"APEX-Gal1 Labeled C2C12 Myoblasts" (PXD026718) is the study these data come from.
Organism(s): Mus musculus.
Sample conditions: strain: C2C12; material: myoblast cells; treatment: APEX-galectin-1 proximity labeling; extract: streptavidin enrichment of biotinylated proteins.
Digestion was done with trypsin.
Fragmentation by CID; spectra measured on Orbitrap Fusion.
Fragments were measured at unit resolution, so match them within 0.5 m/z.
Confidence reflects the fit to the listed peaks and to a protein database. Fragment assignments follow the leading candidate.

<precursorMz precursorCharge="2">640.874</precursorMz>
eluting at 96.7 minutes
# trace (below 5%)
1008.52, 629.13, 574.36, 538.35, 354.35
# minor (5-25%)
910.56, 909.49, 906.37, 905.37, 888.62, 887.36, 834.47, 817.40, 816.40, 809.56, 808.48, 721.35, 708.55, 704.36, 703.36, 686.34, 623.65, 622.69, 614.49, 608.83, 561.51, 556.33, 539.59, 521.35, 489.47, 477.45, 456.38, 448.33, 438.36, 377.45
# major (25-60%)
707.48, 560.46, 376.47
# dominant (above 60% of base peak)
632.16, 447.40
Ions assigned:
376.47,y1 +K(+229.16)
447.40,y2 +A
560.46,y3 +L
707.48,y4 +F
808.48,y5 +T
909.49,y6 +T
1008.52,y7 +V
574.36,b6
721.35,b7 +F
834.47,b8 +L
905.37,b9 +A
539.59,y8-18^2
354.35,b4-18
456.38,b5-17
556.33,b6-18
703.36,b7-18
816.40,b8-18
817.40,b8-17
887.36,b9-18
888.62,b9-17
632.16,parent-18^2
377.45,y1 iso1
448.33,y2 iso1
561.51,y3 iso1
708.55,y4 iso1
809.56,y5 iso1
910.56,y6 iso1
Top candidate: QGSVTTFLAK(+229.16)
Reliability: 0.99
Modifications: a TMT 6/10/11-plex tag on K10; Formula: C55[13C]4H98N13[15N]O17; Calculated monoisotopic mass: 1279.7339 Da; Backbone bonds with an ion: 7 of 9; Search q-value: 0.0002; Protein: Fibulin-2 (Fbln2, P37889); Protein positions: 1202-1211; Protein's organism: Mus musculus; Residues the ladder does not order: Q1-S3